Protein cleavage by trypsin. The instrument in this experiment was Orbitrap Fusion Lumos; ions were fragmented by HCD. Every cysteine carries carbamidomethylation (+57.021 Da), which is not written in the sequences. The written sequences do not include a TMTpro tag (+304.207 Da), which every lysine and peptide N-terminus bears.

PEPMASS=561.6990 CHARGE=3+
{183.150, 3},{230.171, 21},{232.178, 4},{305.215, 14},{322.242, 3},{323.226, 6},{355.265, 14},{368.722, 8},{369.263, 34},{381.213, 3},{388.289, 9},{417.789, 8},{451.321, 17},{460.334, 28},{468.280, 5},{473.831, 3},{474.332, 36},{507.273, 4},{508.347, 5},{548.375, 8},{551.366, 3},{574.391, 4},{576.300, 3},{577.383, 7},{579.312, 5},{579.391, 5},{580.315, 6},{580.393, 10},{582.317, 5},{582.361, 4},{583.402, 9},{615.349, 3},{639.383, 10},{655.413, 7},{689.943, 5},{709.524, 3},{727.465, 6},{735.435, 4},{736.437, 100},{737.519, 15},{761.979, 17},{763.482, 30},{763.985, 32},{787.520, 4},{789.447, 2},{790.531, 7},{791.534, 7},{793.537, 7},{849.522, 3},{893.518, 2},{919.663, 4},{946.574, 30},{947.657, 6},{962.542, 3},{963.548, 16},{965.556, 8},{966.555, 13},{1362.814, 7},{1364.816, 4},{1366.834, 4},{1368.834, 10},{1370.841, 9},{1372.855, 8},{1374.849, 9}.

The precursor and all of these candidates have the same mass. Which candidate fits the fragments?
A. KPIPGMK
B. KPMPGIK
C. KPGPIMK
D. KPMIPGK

A, i.e. KPIPGMK. b and y ions matched in the spectrum: 13 for A, 6 for B, 8 for C and 7 for D.

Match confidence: very strong
What each peak is: 451.321 (y_1 +K); 582.361 (y_2 +M); 639.383 (y_3 +G); 736.437 (y_4 +P); 368.722 (y_4^2+); 849.522 (y_5 +I); 946.574 (y_6 +P); 737.519 (b_1 +K); 369.263 (b_1^2+); 417.789 (b_2^2+ +P); 947.657 (b_3 +I); 474.332 (b_3^2+); 551.366 (b_5^2+ +PG); 709.524 (a_1); 919.663 (a_3); 305.215 (intact tag)